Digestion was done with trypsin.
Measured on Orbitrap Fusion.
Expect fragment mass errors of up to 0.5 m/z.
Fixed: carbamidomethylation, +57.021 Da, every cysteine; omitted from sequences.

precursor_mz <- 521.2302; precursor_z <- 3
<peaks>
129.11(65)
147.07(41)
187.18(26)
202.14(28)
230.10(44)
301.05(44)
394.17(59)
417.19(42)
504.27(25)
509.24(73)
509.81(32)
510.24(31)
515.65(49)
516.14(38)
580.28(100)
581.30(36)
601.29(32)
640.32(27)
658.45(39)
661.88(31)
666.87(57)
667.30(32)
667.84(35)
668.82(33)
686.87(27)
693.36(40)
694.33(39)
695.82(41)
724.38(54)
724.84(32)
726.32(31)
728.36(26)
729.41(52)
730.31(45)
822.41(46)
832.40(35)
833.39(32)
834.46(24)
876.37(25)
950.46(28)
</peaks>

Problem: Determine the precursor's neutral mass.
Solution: Multiplying (m/z − 1.00728) by 3 gives a neutral mass of 1560.669 Da.

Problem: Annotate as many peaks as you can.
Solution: 147.07 (y(1) +K), 394.17 (y(3) +SC), 509.24 (y(4) +D), 580.28 (y(5) +A), 693.36 (y(6) +I), 822.41 (y(7) +E), 950.46 (y(8) +K), 601.29 (y(10)++ +NH), 666.87 (y(11)++ +M), 724.38 (y(12)++ +D), 230.10 (b(2) +ND), 129.11 (y(1)-H2O), 202.14 (a(2)), 515.65 (p-H2O+++), 581.30 (y(5) M+1)

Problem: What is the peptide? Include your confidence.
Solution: {"NDMNHKEIADSCK": 0.99}

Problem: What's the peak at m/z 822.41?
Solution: The signal at m/z 822.41 is annotated y(7): the last 7 residues (EIADSCK), charge 1+.

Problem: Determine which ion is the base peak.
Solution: That's y(5) at m/z 580.28, in other words the last 5 residues (ADSCK), charge 1+.